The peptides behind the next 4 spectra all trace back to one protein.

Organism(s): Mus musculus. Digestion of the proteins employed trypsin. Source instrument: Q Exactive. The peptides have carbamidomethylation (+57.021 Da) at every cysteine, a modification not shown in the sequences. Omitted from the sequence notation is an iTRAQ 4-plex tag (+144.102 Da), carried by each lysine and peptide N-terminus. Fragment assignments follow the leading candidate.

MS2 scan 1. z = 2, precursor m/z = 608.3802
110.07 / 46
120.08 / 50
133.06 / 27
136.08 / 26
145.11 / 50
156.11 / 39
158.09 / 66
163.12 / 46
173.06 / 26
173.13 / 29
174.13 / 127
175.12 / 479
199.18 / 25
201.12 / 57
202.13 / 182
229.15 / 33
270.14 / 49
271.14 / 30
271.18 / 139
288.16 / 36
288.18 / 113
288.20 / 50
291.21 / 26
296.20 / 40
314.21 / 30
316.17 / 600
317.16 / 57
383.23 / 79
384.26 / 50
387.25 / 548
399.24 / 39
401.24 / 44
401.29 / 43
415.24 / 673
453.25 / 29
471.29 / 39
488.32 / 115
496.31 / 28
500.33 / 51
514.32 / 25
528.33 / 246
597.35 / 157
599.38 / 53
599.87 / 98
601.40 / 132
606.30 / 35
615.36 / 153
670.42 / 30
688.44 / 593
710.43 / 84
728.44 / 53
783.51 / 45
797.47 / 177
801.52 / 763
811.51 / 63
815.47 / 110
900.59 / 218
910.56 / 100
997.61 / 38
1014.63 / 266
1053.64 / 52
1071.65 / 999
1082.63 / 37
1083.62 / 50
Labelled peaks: 145.11 is cleaved tag; 158.09 is y1-NH3; 173.13 is int LS-CO; 174.13 is a1; 175.12 is y1; 201.12 is int LS; 202.13 is b1; 270.14 is int SLS-H2O; 271.18 is y2-NH3; 288.16 is int SLS; 288.18 is a2; 288.20 is y2; 296.20 is int LSL-H2O; 314.21 is int LSL; 316.17 is b2; 384.26 is y3-NH3; 387.25 is a3; 401.24 is int LSLS; 401.29 is y3; 415.24 is b3; 471.29 is y4-NH3; 488.32 is y4; 500.33 is a4; 528.33 is b4; 597.35 is b5-H2O; 599.38 is prec-H2O^2; 599.87 is prec-NH3^2; 601.40 is y5; 615.36 is b5; 670.42 is y6-H2O; 688.44 is y6; 710.43 is b6-H2O; 728.44 is b6; 783.51 is y7-H2O; 797.47 is b7-H2O; 801.52 is y7; 815.47 is b7; 900.59 is y8; 997.61 is y9-NH3; 1014.63 is y9
Proposed sequence: GNVLSLSLLR
ID confidence: near certain

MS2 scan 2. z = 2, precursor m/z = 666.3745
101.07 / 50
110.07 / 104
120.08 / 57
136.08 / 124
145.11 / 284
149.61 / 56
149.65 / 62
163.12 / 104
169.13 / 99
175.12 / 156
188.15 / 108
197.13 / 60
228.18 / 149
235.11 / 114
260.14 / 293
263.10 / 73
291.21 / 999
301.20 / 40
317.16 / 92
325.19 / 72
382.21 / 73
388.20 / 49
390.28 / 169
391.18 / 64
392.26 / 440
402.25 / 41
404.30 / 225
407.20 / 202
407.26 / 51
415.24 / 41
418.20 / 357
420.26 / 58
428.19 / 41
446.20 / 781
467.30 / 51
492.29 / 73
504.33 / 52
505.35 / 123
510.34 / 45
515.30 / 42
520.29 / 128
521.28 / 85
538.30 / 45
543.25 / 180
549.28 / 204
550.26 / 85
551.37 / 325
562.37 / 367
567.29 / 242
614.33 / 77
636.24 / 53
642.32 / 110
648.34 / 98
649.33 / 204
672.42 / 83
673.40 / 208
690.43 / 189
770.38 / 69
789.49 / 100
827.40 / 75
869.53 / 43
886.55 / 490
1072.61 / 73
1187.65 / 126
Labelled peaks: 101.07 is immonium Q; 145.11 is cleaved tag; 169.13 is int PV-CO; 197.13 is int PV; 260.14 is b1; 291.21 is y1; 317.16 is b2; 325.19 is int PVQ; 382.21 is int PVQG; 392.26 is y2; 418.20 is a3; 428.19 is b3-H2O; 446.20 is b3; 505.35 is y3; 543.25 is b4; 562.37 is y4; 614.33 is a5; 642.32 is b5; 672.42 is y5-H2O; 673.40 is y5-NH3; 690.43 is y5; 770.38 is b6; 789.49 is y6; 827.40 is b7; 869.53 is y7-NH3; 886.55 is y7; 1072.61 is y9
Proposed sequence: DGEPVQGLTK
ID confidence: near certain

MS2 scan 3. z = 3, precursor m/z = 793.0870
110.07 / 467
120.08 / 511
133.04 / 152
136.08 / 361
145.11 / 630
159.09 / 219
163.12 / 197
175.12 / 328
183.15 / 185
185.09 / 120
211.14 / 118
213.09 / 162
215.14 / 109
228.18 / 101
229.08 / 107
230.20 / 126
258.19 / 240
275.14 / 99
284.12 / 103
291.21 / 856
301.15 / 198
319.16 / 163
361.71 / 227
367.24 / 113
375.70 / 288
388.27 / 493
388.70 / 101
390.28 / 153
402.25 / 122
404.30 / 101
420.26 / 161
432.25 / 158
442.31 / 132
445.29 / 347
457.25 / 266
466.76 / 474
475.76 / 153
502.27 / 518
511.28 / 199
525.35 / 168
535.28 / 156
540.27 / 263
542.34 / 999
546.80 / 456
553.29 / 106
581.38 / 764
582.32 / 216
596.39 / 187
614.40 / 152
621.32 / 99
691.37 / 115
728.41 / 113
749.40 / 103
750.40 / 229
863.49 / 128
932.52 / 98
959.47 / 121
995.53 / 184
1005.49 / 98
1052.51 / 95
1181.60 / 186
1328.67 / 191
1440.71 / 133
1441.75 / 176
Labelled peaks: 110.07 is immonium H; 133.04 is immonium C(cam); 145.11 is cleaved tag; 183.15 is int PL-CO; 211.14 is int PL; 284.12 is int GEP; 291.21 is y1; 301.15 is int SAAA; 319.16 is b5^2; 375.70 is b6^2; 388.27 is y2; 432.25 is b7^2; 445.29 is y3; 466.76 is b8-H2O^2; 475.76 is b8^2; 502.27 is b9-H2O^2; 511.28 is b9^2; 540.27 is b4; 542.34 is y4; 546.80 is b10^2; 582.32 is b11^2; 728.41 is y6; 750.40 is b6; 863.49 is b7; 959.47 is y8
Proposed sequence: SHGNPLLSAAAAALCAGEPGPK
ID confidence: near certain

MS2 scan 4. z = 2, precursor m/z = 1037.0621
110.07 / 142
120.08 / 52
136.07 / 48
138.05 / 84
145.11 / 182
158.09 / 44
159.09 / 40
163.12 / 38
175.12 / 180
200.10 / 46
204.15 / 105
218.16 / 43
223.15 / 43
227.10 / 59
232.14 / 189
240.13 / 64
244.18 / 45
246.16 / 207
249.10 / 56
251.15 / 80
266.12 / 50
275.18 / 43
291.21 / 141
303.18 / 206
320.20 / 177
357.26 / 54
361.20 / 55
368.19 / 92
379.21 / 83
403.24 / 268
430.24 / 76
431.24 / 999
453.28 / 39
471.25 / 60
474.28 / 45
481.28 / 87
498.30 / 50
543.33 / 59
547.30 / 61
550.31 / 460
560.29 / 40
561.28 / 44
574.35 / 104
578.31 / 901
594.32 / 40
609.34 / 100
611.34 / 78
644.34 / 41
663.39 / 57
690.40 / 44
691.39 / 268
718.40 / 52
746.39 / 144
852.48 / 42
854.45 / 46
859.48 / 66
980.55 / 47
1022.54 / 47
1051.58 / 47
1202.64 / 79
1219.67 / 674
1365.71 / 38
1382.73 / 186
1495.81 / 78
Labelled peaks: 110.07 is immonium H; 120.08 is immonium F; 136.07 is immonium Y; 145.11 is cleaved tag; 158.09 is y1-NH3; 159.09 is immonium W; 175.12 is y1; 200.10 is int AQ; 204.15 is a1; 223.15 is int HL-CO; 232.14 is b1; 240.13 is int PAA; 251.15 is int HL; 266.12 is int QH; 275.18 is a2; 303.18 is b2; 361.20 is y2; 368.19 is int PAAQ; 379.21 is int LQH; 403.24 is a3; 431.24 is b3; 474.28 is y3; 481.28 is int PAAQL; 550.31 is a4; 560.29 is b4-H2O; 561.28 is b4-NH3; 578.31 is b4; 594.32 is y4-NH3; 609.34 is int PAAQLQ; 611.34 is y4; 663.39 is a5; 691.39 is b5; 852.48 is y6; 854.45 is b6; 980.55 is y7; 1022.54 is b8; 1051.58 is y8; 1202.64 is y10-NH3; 1219.67 is y10; 1365.71 is y11-NH3; 1382.73 is y11; 1495.81 is y12
Proposed sequence: SAQFLYPAAQLQHLWR
ID confidence: near certain

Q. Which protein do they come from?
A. Alpha-mannosidase 2C1 (Man2c1, Q91W89).

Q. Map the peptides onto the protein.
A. DGEPVQGLTK (111-120), SAQFLYPAAQLQHLWR (553-568), SHGNPLLSAAAAALCAGEPGPK (600-621), GNVLSLSLLR (878-887).

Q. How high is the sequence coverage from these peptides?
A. The peptides cover 58 of the 1039 residues, i.e. 6%.